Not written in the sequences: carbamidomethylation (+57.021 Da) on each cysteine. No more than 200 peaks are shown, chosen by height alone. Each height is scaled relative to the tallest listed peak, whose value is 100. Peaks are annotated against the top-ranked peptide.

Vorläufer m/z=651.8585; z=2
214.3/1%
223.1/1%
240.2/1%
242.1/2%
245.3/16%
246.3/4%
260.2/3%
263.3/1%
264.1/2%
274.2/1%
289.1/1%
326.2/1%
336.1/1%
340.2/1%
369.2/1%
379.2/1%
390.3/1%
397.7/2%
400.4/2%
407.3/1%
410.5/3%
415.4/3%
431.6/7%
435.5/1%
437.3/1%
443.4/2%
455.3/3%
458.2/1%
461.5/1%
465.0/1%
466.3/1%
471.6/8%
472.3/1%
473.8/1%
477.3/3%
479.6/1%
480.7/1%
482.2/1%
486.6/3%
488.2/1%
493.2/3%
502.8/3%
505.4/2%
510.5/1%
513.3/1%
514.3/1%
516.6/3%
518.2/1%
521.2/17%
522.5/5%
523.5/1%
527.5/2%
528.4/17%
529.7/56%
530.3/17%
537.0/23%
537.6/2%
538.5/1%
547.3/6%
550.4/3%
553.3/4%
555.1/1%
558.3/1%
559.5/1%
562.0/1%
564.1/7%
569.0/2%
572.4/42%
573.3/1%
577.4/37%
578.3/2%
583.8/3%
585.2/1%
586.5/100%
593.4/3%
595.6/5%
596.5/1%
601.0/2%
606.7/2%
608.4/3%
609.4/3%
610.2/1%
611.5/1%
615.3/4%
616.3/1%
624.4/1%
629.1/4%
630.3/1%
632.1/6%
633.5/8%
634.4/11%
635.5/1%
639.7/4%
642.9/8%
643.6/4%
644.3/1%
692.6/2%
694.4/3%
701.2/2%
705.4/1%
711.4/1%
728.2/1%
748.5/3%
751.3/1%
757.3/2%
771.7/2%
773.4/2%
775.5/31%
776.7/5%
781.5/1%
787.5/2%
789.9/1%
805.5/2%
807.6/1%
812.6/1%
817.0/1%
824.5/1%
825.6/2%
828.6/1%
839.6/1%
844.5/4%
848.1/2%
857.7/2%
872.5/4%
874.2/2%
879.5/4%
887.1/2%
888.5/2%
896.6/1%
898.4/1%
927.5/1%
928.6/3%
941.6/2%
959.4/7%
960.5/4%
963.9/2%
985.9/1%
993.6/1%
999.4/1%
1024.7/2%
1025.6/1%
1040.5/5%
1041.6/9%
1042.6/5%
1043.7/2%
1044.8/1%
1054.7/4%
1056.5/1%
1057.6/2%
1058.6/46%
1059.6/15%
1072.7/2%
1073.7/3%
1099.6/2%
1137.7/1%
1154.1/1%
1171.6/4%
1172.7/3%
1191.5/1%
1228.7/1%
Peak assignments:
245.3,y2 +LL
528.4,y5 +PSV
547.3,b4
775.5,b6 +DL
872.5,b7 +P
959.4,b8 +S
1058.6,b9 +V
1171.6,b10 +L
586.5,b10^2+
941.6,b8-H2O
1041.6,b9-NH3
577.4,b10-H2O^2+
634.4,a5
521.2,y9^2+ or b9-H2O^2+
776.7,b6 isotope
960.5,b8 isotope
1042.6,b9-NH3 isotope
1059.6,b9 isotope
1172.7,b10 isotope
Proposed peptides: {"VYFHDLPSVLL": "very strong"}
Monoisotopic mass: 1301.7020 Da | Intensity explained: 46% | Source protein: Phosphoesterase family protein (ACA1_183960, L8H8F6) | Location: 196-206 | Organism: Acanthamoeba castellanii | Peptide ends: one end was not made by the enzyme | Residues the ladder does not order: V1-H4, D5-L6

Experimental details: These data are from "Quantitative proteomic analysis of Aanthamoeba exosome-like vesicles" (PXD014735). Source species: Acanthamoeba castellanii. Sample conditions: strain: ATCC 30010; material: extracellular vesicles from culture supernatant; medium: PYG medium (proteose peptone yeast extract glucose); extract: exosome-like vesicle protein, trypsin digest, desalted. For digestion, trypsin was used. Mass spectrometer LTQ Orbitrap, fragmentation CID. Fragments were measured at unit resolution, so match them within 0.5 m/z.